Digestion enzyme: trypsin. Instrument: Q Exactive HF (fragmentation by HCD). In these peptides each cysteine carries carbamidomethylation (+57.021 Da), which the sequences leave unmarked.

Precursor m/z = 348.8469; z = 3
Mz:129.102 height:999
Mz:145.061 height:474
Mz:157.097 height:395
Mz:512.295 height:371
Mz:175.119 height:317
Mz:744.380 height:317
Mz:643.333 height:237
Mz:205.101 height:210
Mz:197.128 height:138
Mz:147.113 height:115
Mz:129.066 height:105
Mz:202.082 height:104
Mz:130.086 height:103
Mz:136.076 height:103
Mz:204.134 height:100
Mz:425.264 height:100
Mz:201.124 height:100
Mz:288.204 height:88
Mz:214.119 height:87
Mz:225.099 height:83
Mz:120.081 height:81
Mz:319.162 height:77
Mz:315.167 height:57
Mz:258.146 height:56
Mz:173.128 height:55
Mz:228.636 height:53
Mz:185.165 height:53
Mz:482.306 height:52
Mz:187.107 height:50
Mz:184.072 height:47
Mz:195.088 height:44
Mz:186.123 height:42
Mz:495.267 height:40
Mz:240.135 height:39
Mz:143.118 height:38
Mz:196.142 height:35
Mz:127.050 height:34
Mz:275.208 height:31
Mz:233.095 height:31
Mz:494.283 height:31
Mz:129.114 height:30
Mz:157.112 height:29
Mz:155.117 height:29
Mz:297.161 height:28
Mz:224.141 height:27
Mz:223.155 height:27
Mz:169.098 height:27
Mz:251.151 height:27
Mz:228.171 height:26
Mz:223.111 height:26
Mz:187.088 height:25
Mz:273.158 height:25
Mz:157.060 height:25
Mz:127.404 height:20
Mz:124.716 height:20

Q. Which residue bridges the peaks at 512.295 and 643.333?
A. The gap amounts to 131.038; the matching residue is methionine (M) at residue mass 131.040.

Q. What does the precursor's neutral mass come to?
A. Result 1043.519 Da; calc: (m/z − 1.00728) × 3.

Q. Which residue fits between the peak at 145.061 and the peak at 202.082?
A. A residue mass of 57.021, that of glycine (G), matches the observed gap of 57.021.

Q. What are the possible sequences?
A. SGGVTMSHLR
P(correct): 0.99
Other possibilities: none in contention

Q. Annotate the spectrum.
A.
127.050,b2-18
129.114,immonium R
145.061,b2
175.119,y1
184.072,b3-18
202.082,b3
214.119,int GGV
240.135,int GVT-18
258.146,int GVT
288.204,y2
315.167,int GGVT
425.264,y3
494.283,y4-18
495.267,y4-17
512.295,y4
643.333,y5
744.380,y6

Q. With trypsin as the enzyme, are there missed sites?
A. Missed sites: 0.

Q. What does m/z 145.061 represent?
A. The peak at m/z 145.061 is assigned to b2, which represents the first 2 residues (SG), charge 1+.